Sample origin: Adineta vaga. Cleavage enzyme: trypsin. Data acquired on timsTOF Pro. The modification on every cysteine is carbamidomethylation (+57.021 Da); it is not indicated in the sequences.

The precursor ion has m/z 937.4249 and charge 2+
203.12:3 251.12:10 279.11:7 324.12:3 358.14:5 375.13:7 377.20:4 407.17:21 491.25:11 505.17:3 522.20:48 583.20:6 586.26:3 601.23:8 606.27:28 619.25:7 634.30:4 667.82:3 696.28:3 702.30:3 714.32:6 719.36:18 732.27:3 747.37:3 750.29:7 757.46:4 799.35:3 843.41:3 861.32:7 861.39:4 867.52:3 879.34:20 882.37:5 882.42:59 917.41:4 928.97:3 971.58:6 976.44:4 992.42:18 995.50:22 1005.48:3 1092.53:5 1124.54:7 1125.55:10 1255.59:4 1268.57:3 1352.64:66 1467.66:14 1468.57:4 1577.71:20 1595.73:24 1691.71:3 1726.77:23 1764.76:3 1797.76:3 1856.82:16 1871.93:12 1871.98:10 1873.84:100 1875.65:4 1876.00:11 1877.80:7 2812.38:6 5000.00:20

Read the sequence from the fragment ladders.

The 2+ precursor ion, m/z 937.4249, has neutral mass 1872.835 Da.

y series from the C-terminal end, starting value H2O + H+ (19.018):
y 377.20: +358.18 = a gap, left open
y 491.25: +114.05 = N
y 606.27: +115.02 = D
y 719.36: +113.09 = L/I
y 882.42: +163.06 = Y
y 995.50: +113.08 = L/I
y 1124.54: +129.04 = E
y 1255.59: +131.05 = M
y 1352.64: +97.05 = P
y 1467.66: +115.02 = D
y 1595.73: +128.07 = Q
y 1726.77: +131.04 = M
What remains between the final y ion and the whole peptide (MH+)? 147.07 = F

b ladder as read from the N-terminus, with a proton (1.007) as the base:
b2 279.11: +278.10 = a mass that would fit D + Y, or F + M
b3 407.17: +128.06 = Q
b4 522.20: +115.03 = D
b5 619.25: +97.05 = P
b6 750.29: +131.04 = M
b7 879.34: +129.05 = E
b8 992.42: +113.08 = L/I
b10 1268.57: +276.15 = a mass that would fit L/I + Y

These singly charged ions give only part of the sequence: FMQDPMELYLDN{358.18}. Leu and Ile weigh the same, so both are written L.

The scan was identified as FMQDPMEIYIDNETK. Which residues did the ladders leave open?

358.18: ETK, 358.185 by calculation
Calculated mass 1872.827 Da; observed 1872.835 Da.

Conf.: 0.99
Marked peaks: 1873.84 precursor | 1352.64 y11 | 882.42 y7 | 522.20 b4 | 606.27 y5 | 1595.73 y13 | 1726.77 y14 | 995.50 y8 | 407.17 b3 | 879.34 b7 | 1577.71 y13-H2O | 992.42 b8 | 719.36 y6 | 1467.66 y12 | 491.25 y4 | 251.12 a2 | 1125.55 y9 13C | 279.11 b2 | 750.29 b6 | 1124.54 y9 | 861.32 b7-H2O | 619.25 b5 | 375.13 MQD internal | 358.14 PME internal | 377.20 y3 | 1255.59 y10 | 667.82 y11-H2O++ | 505.17 b4-NH3 | 1268.57 b10 | 747.37 PMEIYI internal